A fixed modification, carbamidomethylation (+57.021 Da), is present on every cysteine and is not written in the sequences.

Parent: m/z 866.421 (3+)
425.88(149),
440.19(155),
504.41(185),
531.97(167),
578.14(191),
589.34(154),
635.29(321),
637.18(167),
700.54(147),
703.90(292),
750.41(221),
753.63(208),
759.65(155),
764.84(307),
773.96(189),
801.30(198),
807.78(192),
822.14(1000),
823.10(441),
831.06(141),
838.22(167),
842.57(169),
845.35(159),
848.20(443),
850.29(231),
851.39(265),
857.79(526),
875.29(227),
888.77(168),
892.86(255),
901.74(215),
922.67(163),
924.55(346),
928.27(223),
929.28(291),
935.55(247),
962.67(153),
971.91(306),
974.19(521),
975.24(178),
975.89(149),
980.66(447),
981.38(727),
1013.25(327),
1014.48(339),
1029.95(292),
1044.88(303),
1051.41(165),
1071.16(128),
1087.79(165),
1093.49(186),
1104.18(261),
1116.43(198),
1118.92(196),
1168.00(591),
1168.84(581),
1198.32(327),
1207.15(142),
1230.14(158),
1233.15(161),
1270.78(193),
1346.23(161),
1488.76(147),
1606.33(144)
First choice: M(ox)KQVGSVEVPQEAFMAVLKMDED
ID confidence: 99%
Not ruled out: n/a
Mods: oxidation on M1 | Calculated monoisotopic mass: 2596.2223 Da | Intensity explained: 31% | Backbone bonds with an ion: 9 of 22 | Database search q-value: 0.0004 | Protein match: Elongation factor 4 (lepA, A0A2T5ILN8) | Protein positions: 585-607 | Neutral mass: 2596.241 Da | Stretches of unproven order: M1-S6, V7-E12, M15-V17, M20-D21
Fragment assignments:
635.29 y11 2+
637.18 y5
700.54 b13 2+
750.41 y6
764.84 b14-H2O 2+
773.96 b14 2+
822.14 b22 3+
875.29 b8 or b16 2+
924.55 b17 2+
975.89 y17 2+
981.38 b18 2+
1044.88 b19 2+
1051.41 y9
1168.00 b21 2+
1198.32 y10

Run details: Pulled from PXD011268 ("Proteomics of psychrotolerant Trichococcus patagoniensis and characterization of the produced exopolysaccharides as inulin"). Organism(s): Trichococcus patagoniensis. Conditions of this sample: strain: DSM 18806T; material: cells; treatment: growth at 30 °C; extract: French press lysate, in-gel tryptic digest; fraction: gel slice a. For digestion, trypsin was used. Recorded with CID fragmentation (instrument: LTQ Orbitrap). MS2 resolution: low (0.5 m/z tolerance).